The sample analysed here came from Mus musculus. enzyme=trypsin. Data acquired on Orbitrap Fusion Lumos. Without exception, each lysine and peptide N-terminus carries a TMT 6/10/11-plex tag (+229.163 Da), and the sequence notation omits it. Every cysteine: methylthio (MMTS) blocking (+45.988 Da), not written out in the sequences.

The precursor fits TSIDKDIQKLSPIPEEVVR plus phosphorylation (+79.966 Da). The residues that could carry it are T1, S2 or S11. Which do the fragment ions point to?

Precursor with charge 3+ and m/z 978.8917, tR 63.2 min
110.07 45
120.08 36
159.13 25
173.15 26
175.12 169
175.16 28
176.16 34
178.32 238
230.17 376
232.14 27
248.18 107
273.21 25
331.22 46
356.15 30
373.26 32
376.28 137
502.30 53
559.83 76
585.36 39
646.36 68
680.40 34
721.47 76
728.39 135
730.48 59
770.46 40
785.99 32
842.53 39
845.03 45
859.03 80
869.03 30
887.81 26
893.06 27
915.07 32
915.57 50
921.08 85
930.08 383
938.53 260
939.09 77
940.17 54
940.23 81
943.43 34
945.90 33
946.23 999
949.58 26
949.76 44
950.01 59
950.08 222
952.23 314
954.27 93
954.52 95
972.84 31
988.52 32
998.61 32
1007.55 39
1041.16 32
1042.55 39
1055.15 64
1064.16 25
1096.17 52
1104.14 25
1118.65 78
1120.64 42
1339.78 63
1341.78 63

For b6²⁺ at 559.83, b9²⁺ at 859.03 and b6 at 1118.65, S11 gives a match and placement on S2 gives none. Localization to S11 is in line with b6²⁺ at 559.83, b9²⁺ at 859.03 and b6 at 1118.65; localization to T1 is not. The modification is on S11: TSIDKDIQKLS[+79.9663]PIPEEVVR.

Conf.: 99%
Fragment ions: 175.12 -> y1; 230.17 -> tag ion; 331.22 -> b1; 356.15 -> int PEE; 373.26 -> y3; 502.30 -> y4; 559.83 -> b6²⁺; 646.36 -> b4; 680.40 -> b8²⁺; 728.39 -> y6; 859.03 -> b9²⁺; 915.57 -> b10²⁺; 938.53 -> y8; 946.23 -> p-H3PO4³⁺; 950.08 -> b11-H3PO4²⁺; 998.61 -> b12-H3PO4²⁺; 1007.55 -> y9-H3PO4; 1055.15 -> b13-H3PO4²⁺; 1096.17 -> y15-H3PO4²⁺; 1104.14 -> b13²⁺; 1118.65 -> b6; 1120.64 -> y10-H3PO4; 1341.78 -> b8-H2O